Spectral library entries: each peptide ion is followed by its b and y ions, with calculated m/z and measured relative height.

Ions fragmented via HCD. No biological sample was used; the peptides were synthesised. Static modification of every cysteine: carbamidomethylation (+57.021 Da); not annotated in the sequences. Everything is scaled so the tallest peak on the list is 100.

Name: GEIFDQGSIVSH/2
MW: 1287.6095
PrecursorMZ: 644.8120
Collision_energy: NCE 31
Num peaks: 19
156.08 33 y1
187.07 79 b2
243.11 71 y2
300.16 78 b3
342.18 50 y3
364.19 6 y7++
421.70 3 y8++
447.22 7 b4
455.26 13 y4
495.24 13 y9++
542.29 15 y5
551.78 11 y10++
562.25 4 b5
599.31 73 y6
690.31 2 b6
727.37 28 y7
842.40 100 y8
989.47 89 y9
1102.55 11 y10

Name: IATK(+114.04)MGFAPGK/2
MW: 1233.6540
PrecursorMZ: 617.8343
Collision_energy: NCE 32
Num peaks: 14
147.11 26 y1
185.13 18 b2
204.13 19 y2
301.19 100 y3
372.22 16 y4
475.25 8 y8++
525.77 21 y9++
561.29 10 y10++
576.31 32 y6
707.35 45 y7
934.48 6 b8
949.49 20 y8
1050.54 25 y9
1121.58 14 y10

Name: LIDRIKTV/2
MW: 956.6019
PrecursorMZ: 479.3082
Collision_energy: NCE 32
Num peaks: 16
118.09 16 y1
219.13 46 y2
227.18 14 b2
308.71 2 y5++
342.20 2 b3
347.23 6 y3
370.24 5 b6++
420.77 59 b7++
422.77 9 y7++
498.30 19 b4
611.39 11 b5
616.41 12 y5
731.44 100 y6
739.48 96 b6
840.53 6 b7
844.53 47 y7

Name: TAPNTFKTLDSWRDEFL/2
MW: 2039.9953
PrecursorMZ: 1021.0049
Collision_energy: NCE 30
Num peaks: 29
132.10 1 y1
173.09 3 b2
270.14 1 b3
279.17 2 y2
485.24 2 b5
632.30 3 b6
679.34 3 y5
705.36 2 y11++
759.89 2 b13++
817.40 3 b14++
829.41 5 y13++
861.45 4 b8
865.42 3 y6
881.92 6 b15++
886.44 2 y14++
934.96 100 y15++
952.45 24 y7
955.46 5 b16++
970.48 5 y16++
974.53 2 b9
1067.48 12 y8
1089.56 6 b10
1180.56 12 y9
1281.61 29 y10
1409.71 18 y11
1556.77 9 y12
1657.82 4 y13
1771.86 2 y14
1868.92 2 y15

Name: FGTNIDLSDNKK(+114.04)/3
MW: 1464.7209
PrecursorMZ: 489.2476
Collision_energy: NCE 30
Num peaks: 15
205.10 25 b2
261.16 13 y1
306.14 8 b3
353.18 8 y5++
389.25 22 y2
420.19 28 b4
503.29 28 y3
523.78 4 y8++
533.27 21 b5
618.32 45 y4
648.30 81 b6
705.35 100 y5
818.44 29 y6
933.46 28 y7
1046.55 8 y8

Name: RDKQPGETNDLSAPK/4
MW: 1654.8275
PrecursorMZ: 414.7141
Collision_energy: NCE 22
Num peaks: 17
147.11 2 y1
201.62 2 y4++
244.17 20 y2
258.16 1 y5++
315.20 5 y3
381.18 3 b10+++
402.23 40 y4
406.21 6 b7++
447.88 1 b12+++
456.73 4 b8++
513.75 11 b9++
515.32 3 y5
528.29 3 b4
564.78 1 y11++
571.27 100 b10++
627.81 2 b11++
630.35 1 y6